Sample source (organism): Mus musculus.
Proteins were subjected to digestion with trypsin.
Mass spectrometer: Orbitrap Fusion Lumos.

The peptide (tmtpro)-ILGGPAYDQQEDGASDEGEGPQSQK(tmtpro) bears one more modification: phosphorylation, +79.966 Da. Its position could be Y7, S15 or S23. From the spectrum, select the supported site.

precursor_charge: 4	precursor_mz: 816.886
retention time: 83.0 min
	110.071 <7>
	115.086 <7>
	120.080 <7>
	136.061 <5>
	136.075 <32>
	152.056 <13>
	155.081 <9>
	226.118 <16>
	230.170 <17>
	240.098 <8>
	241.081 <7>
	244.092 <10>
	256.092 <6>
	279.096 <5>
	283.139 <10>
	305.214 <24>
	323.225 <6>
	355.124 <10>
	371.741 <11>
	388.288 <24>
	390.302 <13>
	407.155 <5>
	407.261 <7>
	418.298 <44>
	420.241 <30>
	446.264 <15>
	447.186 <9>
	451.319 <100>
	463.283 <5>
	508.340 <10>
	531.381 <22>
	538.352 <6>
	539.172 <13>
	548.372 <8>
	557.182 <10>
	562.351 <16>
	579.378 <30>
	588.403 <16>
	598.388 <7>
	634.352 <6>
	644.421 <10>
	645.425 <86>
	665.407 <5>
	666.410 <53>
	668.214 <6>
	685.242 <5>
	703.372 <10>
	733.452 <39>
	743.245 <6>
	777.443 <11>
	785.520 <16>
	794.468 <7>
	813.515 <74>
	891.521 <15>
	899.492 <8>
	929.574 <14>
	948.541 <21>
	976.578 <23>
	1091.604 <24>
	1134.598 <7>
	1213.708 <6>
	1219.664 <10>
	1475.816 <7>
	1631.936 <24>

The evidence from b7 at 976.578, b8 at 1091.604 and b9 at 1219.664 fits S15 and not Y7. y5++ at 446.264, y3 at 666.410 and y6 at 948.541 can be matched with the modification on S15, but not with it on S23. Modified at S15: (tmtpro)-ILGGPAYDQQEDGAS(ph)DEGEGPQSQK(tmtpro).

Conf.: 0.99
Interpreted peaks: 451.319 (y1), 645.425 (b4), 813.515 (b6), 666.410 (y3), 418.298 (b1), 136.075 (imm(Y)), 579.378 (y2), 1091.604 (b8), 305.214 (intact tag), 976.578 (b7), 531.381 (b2), 948.541 (y6), 785.520 (a6), 588.403 (b3), 562.351 (y2-NH3), 226.118 (internal PQ), 446.264 (y5++), 891.521 (y5), 390.302 (a1), 777.443 (y4-NH3), 244.092 (internal DQ), 283.139 (internal GPQ), 1219.664 (b9), 155.081 (internal GP), 447.186 (internal PAYD), 794.468 (y4), 1134.598 (y8), 407.155 (internal YDQ), 279.096 (internal YD)